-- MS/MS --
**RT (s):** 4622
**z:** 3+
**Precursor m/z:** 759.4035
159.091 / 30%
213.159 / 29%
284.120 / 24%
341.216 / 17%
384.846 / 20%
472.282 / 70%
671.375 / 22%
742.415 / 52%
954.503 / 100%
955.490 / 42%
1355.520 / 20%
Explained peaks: 213.16 b2; 284.12 internal PDA; 341.22 b3; 472.28 y4; 671.38 y6; 742.42 y7; 954.50 y9
Proposed peptide: VLQVQELTFTYPDAAQPSLR, strong
Calculated monoisotopic mass: 2275.1848 Da
Precursor error: +1.7 ppm
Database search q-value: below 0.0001
Order not shown by the fragments: V1-L2, V4-Y11, P12-D13, A15-Q16, P17-R20

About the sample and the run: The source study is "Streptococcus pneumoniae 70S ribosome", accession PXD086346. Organism of origin: Streptococcus pneumoniae TIGR4. Experimental condition: strain: TIGR4; material: purified 70S ribosome; genotype: wild type; extract: in-gel trypsin digest, three gel slices. Digestion protease: trypsin. Instrument: Q Exactive HF.